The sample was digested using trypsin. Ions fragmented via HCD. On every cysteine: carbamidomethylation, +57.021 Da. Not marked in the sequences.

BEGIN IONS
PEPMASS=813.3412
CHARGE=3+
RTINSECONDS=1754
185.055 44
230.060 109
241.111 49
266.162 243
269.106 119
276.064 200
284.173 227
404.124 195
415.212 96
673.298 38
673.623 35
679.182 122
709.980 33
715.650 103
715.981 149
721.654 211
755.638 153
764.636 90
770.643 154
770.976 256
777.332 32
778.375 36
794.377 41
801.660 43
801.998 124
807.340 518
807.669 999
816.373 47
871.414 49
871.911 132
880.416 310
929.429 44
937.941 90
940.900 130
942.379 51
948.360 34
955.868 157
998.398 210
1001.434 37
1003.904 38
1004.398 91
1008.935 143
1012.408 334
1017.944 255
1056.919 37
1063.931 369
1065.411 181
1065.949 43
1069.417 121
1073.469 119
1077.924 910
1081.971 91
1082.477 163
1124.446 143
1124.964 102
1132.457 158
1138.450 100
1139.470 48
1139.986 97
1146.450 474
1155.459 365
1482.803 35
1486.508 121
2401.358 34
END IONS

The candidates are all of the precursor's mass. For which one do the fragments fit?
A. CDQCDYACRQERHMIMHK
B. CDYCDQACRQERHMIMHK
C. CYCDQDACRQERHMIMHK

A - CDQCDYACRQERHMIMHK.

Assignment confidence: 99%
Matched peaks: 284.173 is y2, 415.212 is y3, 880.416 is y13^2+, 937.941 is y14^2+, 1017.944 is y15^2+, 1081.971 is y16^2+, 721.654 is y16^3+, 1139.470 is y17^2+, 276.064 is b2, 404.124 is b3, 679.182 is b5, 1486.508 is b11, 955.868 is b14^2+, 1012.408 is b15^2+, 1077.924 is b16^2+, 1146.450 is b17^2+, 266.162 is y2-H2O, 871.414 is y13-H2O^2+, 871.911 is y13-NH3^2+, 929.429 is y14-NH3^2+, 1008.935 is y15-H2O^2+, 1073.469 is y16-NH3^2+, 1003.904 is b15-NH3^2+, 1069.417 is b16-NH3^2+, 807.340 is parent-H2O^3+, 807.669 is parent-NH3^3+, 241.111 is internal HM-CO, 269.106 is internal HM, 1082.477 is y16^2+ 13C